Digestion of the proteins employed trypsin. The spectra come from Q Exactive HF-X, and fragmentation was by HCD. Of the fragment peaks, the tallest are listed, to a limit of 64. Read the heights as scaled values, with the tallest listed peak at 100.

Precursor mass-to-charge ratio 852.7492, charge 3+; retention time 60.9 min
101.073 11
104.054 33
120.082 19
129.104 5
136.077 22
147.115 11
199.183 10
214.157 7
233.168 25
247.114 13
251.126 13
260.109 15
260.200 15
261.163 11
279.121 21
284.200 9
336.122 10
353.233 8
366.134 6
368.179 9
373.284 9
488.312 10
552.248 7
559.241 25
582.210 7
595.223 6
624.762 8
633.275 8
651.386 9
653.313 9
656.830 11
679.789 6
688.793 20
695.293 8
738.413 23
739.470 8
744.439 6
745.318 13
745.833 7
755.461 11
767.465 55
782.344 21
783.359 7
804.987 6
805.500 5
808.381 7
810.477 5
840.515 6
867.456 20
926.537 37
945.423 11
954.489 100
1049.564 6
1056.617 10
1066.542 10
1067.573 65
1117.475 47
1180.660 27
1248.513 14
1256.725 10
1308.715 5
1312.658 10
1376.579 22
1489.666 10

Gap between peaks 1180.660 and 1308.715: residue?
Spacing 128.055 -> glutamine (Q), residue mass 128.059.

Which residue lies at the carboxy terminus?
Lysine, written K.

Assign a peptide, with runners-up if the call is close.
1) MVHN(deam)GIEYGDMQLISESYDILK: probable

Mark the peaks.
- y1, 147.12
- y2, 260.20
- y3, 373.28
- y4, 488.31
- y5, 651.39
- y6, 738.41
- y7, 867.46
- y8, 954.49
- y9, 1067.57
- y10, 1180.66
- y11, 1308.72
- b3, 368.18
- b6, 653.31
- b8, 945.42
- b10, 1117.48
- b10(2+), 559.24
- b11, 1248.51
- b11(2+), 624.76
- b12, 1376.58
- b12(2+), 688.79
- b13, 1489.67
- y1-H2O, 129.10
- y9-H2O, 1049.56
- b12-H2O(2+), 679.79
- int MQ, 260.11
- int YGD, 336.12
- int SYD, 366.13
- imm Q, 101.07
- imm M, 104.05
- imm Y, 136.08

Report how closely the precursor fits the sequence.
+13.1 ppm, based on a calculated m/z of 852.7381.

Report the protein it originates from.
6-phosphogluconate dehydrogenase, decarboxylating (gndA, A0AB35FZZ9, Leuconostoc gelidum), residues 185 to 206; it is shared, with other genes numbering 2.